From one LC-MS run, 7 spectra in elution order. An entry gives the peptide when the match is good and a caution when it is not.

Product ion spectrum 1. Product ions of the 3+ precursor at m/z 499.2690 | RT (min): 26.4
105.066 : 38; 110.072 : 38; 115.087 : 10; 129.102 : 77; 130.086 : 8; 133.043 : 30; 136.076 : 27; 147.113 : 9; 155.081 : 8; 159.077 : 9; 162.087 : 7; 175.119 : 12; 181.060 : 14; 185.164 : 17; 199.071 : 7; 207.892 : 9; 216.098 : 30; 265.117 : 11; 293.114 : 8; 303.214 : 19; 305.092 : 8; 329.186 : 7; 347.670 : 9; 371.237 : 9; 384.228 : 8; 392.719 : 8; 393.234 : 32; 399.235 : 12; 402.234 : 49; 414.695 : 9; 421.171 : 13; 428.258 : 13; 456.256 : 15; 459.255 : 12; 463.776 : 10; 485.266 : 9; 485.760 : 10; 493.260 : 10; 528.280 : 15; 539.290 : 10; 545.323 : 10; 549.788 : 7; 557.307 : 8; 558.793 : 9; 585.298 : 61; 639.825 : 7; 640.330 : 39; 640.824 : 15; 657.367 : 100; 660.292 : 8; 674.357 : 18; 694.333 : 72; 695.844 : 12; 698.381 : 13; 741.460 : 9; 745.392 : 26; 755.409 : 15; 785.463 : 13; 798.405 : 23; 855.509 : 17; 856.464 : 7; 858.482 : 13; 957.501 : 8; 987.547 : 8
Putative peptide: RLEE[Carbamidomethyl]LGTTHPGTK (50%); or RLE[Carbamidomethyl]ELGTTHPGTK (15%); or [Carbamidomethyl]-RLEELGTTHPGTK (5%)
Peaks accounted for, taking the likeliest candidate: imm(H) (110.07), y1-H2O (129.10), y1-NH3 (130.09), y1 (147.11), a3 (371.24), y4-H2O (384.23), b3 (399.24), y4 (402.23), y9²⁺ (456.26), parent-H2O³⁺ (493.26), y5 (539.29), a4 (557.31), b4 (585.30), y6 (640.33), b5 (698.38), b6 (755.41), y8 (798.41), b7 (856.46), b8 (957.50)

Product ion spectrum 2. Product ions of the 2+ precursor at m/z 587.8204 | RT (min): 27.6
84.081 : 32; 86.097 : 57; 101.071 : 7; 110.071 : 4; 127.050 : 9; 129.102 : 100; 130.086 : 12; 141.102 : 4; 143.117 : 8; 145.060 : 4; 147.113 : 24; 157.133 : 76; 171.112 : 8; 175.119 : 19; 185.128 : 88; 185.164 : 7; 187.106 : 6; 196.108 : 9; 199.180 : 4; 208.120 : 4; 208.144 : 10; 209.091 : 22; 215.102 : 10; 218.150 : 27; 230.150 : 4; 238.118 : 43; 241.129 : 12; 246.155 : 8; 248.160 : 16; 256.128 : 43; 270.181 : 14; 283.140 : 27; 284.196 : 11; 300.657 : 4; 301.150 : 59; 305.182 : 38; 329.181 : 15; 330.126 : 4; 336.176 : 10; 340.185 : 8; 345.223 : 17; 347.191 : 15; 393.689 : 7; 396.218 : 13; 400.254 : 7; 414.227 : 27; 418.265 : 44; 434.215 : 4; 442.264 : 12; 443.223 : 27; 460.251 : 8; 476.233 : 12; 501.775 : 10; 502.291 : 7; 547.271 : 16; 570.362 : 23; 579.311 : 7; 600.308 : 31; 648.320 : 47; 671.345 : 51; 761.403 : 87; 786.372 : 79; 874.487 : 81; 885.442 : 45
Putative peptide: D[Carbamidomethyl]KILTAEEAK (45%); or [Carbamidomethyl]-DKILTAEEAK (25%); or DK[Carbamidomethyl]ILTAEEAK (5%)
Peaks accounted for, taking the likeliest candidate: imm(K-NH3) (84.08), imm(L/I) (86.10), y1-H2O (129.10), y1-NH3 (130.09), a1 (145.06), y1 (147.11), y2 (218.15), b2-H2O (283.14), b2 (301.15), y3-H2O (329.18), internal-AEE (330.13), y3 (347.19), y4 (476.23), y5 (547.27), y6 (648.32), y7 (761.40), y8 (874.49)

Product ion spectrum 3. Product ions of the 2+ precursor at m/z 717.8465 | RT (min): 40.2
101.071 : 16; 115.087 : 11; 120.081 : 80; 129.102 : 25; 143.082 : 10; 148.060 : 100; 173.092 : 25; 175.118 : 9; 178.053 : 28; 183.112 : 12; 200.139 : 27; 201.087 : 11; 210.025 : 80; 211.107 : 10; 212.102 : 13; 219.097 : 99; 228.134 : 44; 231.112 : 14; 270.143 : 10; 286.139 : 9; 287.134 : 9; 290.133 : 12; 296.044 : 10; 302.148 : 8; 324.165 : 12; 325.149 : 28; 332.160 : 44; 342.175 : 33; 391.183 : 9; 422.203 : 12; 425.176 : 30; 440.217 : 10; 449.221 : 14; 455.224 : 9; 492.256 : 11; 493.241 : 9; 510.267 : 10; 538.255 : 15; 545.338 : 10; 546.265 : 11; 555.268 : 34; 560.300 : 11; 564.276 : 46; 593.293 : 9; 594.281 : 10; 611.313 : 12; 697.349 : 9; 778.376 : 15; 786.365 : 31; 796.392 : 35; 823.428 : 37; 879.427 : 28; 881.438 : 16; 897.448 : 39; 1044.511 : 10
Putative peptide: QVNPATGQTFTAAE (99%)
Mods: none | Calculated mass: 1433.6787 Da | Taxon: Amycolatopsis mediterranei
Peaks accounted for: a1 (101.07), internal-AA-CO (115.09), imm(F) (120.08), internal-AA (143.08), y1 (148.06), internal-AT (173.09), a2 (200.14), y2-H2O (201.09), b2-NH3 (211.11), internal-NP (212.10), y2 (219.10), b2 (228.13), internal-PAT (270.14), internal-TGQ (287.13), y3 (290.13), b3-H2O (324.17), b3-NH3 (325.15), b3 (342.18), y4 (391.18), b4-NH3 (422.20), internal-PATGQ (455.22), b5-H2O (492.26), b5-NH3 (493.24), b5 (510.27), y5 (538.26), b6-H2O (593.29), b6-NH3 (594.28), b6 (611.31), b8-H2O (778.38), b8 (796.39), b9-H2O (879.43), b9 (897.45), b10 (1044.51)

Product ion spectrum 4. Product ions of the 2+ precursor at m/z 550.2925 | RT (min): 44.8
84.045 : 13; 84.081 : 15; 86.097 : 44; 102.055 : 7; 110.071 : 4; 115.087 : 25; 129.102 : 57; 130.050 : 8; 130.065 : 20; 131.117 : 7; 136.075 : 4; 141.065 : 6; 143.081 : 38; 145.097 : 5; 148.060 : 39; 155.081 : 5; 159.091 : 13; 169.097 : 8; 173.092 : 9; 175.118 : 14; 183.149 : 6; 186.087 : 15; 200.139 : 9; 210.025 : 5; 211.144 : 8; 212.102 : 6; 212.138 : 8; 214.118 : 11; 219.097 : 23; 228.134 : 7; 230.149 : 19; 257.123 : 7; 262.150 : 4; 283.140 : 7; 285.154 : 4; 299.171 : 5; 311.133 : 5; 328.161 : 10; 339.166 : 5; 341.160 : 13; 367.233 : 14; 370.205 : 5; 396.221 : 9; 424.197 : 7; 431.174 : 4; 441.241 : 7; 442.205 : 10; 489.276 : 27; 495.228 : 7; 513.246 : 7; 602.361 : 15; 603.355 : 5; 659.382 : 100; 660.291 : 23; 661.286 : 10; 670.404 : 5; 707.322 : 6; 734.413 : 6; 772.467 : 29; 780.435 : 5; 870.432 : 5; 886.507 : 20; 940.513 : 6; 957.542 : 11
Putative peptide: TKPLPGWTAE (99%)
Mods: none | Calculated mass: 1098.5710 Da | Taxon: Amycolatopsis mediterranei
Peaks accounted for: imm(E-H2O) (84.05), imm(K-NH3) (84.08), imm(L/I) (86.10), imm(E) (102.06), y1-H2O (130.05), y1 (148.06), imm(W) (159.09), b2-H2O (212.14), y2 (219.10), b2 (230.15), internal-PGW (341.16), b8²⁺ (441.24), internal-PGWT (442.21), internal-PGWTA (513.25), y6 (660.29), b7 (780.44), y8 (870.43)

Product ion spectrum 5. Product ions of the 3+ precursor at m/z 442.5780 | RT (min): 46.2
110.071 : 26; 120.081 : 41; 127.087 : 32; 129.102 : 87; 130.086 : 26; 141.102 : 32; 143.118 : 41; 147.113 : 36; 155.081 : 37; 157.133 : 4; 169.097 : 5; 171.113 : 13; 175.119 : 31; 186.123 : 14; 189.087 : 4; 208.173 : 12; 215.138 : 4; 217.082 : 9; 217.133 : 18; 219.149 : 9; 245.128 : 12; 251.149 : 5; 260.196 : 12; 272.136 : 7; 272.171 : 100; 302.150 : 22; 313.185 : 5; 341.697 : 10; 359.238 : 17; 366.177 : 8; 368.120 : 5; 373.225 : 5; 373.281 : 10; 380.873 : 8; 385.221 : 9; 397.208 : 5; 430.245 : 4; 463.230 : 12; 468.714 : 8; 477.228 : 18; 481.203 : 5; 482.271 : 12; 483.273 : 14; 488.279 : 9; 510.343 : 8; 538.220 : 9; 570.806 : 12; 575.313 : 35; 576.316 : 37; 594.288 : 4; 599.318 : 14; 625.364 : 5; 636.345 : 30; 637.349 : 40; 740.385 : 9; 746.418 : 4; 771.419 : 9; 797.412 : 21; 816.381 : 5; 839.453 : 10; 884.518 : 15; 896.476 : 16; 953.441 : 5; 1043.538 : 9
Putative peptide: KGPFVD[Carbamidomethyl]DHLLK (70%); or KGPFVDD[Carbamidomethyl]HLLK (5%)
Peaks accounted for, taking the likeliest candidate: imm(H) (110.07), imm(F) (120.08), y1-H2O (129.10), y1-NH3 (130.09), y1 (147.11), b2-NH3 (169.10), b2 (186.12), y2 (260.20), internal-GPF (302.15), y5²⁺ (313.19), internal-DHL (366.18), y3 (373.28), y9³⁺ (380.87), b4 (430.25), b8-NH3²⁺ (468.71), b8²⁺ (477.23), y4 (510.34), y9²⁺ (570.81), y10²⁺ (599.32), y5 (625.36), y6 (797.41), b7 (816.38), y7 (896.48), b8 (953.44), y8 (1043.54)

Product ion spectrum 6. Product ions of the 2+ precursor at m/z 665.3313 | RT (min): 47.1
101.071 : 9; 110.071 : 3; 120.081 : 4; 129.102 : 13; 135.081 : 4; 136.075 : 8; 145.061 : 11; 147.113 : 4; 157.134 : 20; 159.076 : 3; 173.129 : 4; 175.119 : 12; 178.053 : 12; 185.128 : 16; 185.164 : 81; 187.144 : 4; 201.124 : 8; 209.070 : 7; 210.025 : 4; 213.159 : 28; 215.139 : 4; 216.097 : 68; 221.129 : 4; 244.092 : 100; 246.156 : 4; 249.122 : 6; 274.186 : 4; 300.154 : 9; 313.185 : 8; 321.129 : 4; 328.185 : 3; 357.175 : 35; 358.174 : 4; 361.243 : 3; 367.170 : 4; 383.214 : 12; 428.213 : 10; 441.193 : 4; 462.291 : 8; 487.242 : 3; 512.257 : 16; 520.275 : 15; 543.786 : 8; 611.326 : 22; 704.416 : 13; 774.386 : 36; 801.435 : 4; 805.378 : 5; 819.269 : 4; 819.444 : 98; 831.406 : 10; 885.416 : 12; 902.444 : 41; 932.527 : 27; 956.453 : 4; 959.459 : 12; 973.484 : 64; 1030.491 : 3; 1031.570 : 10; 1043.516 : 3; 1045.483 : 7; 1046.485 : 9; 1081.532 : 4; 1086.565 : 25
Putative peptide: D[Carbamidomethyl]ALAQYVEHAR (55%); or [Carbamidomethyl]-DALAQYVEHAR (15%)
Peaks accounted for, taking the likeliest candidate: imm(Q) (101.07), imm(H) (110.07), imm(Y) (136.08), a1 (145.06), internal-AL-CO (157.13), y1 (175.12), internal-AL (185.13), a2 (216.10), b2 (244.09), y2 (246.16), internal-LAQ (313.19), b3 (357.18), y3 (383.21), b4 (428.21), y8²⁺ (487.24), y4 (512.26), y9²⁺ (543.79), y5 (611.33), y6 (774.39), y7-NH3 (885.42), y7 (902.44), y8-NH3 (956.45), y8 (973.48), y9 (1086.57)

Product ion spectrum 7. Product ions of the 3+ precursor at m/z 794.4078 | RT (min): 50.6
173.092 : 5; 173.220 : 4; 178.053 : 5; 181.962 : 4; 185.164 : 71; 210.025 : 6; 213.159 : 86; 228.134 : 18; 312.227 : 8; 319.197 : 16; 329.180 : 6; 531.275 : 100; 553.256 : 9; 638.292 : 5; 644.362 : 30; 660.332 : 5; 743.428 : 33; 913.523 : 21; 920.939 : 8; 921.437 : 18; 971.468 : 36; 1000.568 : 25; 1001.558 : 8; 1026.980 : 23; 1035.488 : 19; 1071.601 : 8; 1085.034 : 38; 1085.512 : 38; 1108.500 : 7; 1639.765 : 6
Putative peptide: IVVQTSEAEETTASGLVIPDTAK, carrying a sodium ion in place of a proton (+21.982 Da) at an undetermined site (90%)
Taxon: Amycolatopsis mediterranei
Peaks accounted for: internal-TA (173.09), a2 (185.16), b2 (213.16), internal-VQ (228.13), b3 (312.23), y3 (319.20), internal-VQT (329.18), y5 (531.28), y6 (644.36), y7 (743.43), y9 (913.52), y18²⁺ (920.94), y18²⁺ isotope (921.44), y19²⁺ (971.47), y10 (1000.57), y20-NH3²⁺ (1026.98), y20²⁺ (1035.49), y11 (1071.60), y21²⁺ (1085.03), b10 (1108.50)

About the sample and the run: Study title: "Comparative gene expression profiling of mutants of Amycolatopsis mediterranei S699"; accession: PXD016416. Sample species: Amycolatopsis mediterranei S699. Conditions of this sample: material: cells. enzyme=trypsin. Instrument = Q Exactive.